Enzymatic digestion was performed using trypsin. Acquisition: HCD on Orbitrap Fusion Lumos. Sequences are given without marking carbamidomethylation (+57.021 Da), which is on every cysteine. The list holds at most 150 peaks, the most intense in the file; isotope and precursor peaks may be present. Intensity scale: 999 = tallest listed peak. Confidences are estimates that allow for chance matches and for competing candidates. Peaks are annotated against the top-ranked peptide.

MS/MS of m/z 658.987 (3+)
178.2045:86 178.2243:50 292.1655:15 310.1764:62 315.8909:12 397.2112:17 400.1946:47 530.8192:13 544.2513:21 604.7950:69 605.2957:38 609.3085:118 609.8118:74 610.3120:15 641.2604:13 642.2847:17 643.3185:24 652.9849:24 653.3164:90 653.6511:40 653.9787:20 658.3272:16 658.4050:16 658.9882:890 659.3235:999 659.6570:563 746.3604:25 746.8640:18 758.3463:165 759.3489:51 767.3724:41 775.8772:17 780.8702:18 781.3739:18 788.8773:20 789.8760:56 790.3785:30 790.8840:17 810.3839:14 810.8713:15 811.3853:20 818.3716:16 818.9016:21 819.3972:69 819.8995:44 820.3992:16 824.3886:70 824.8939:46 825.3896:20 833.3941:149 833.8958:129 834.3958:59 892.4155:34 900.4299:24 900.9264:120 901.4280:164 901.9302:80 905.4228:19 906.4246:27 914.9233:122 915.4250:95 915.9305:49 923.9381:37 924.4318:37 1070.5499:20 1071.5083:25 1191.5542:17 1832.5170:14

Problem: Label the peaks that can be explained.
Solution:
| m/z | ion |
|---|---|
| 310.1764 | y2 +YK |
| 397.2112 | y3 +S |
| 767.3724 | y6 +PWS |
| 1070.5499 | y8 +FR |
| 609.3085 | y9^2 +F |
| 400.1946 | b3 +RQD |
| 544.2513 | b5 +GS |
| 643.3185 | b6 +V |
| 758.3463 | b7 +D |
| 905.4228 | b8 +F |
| 604.7950 | b10^2 +FR |
| 653.3164 | b11^2 +P |
| 746.3604 | b12^2 +W |
| 789.8760 | b13^2 +S |
| 833.3941 | b14^2 +S |
| 914.9233 | b15^2 +Y |
| 292.1655 | y2-H2O |
| 900.9264 | y15-H2O^2 |
| 1191.5542 | b10-NH3 |
| 780.8702 | b13-H2O^2 |
| 824.3886 | b14-H2O^2 |
| 906.4246 | b15-NH3^2 |
| 652.9849 | precursor-H2O^3 |
| 658.9882 | precursor^3 |
| 605.2957 | b10^2 iso1 |
| 609.8118 | y9^2 iso1 |
| 610.3120 | y9^2 iso2 |
| 659.3235 | precursor^3 iso1 |
| 659.6570 | precursor^3 iso2 |
| 746.8640 | b12^2 iso1 |
| 759.3489 | b7 iso1 |
| 781.3739 | b13-H2O^2 iso1 |
| 790.3785 | b13^2 iso1 |
| 790.8840 | b13^2 iso2 |
| 824.8939 | b14-H2O^2 iso1 |
| 825.3896 | b14-H2O^2 iso2 |
| 833.8958 | b14^2 iso1 |
| 834.3958 | b14^2 iso2 |
| 901.4280 | y15-H2O^2 iso1 |
| 901.9302 | y15-H2O^2 iso2 |
| 915.4250 | b15^2 iso1 |
| 915.9305 | b15^2 iso2 |

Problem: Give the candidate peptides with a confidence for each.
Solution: RQDGSVDFFRPWSSYK
P(correct): 99%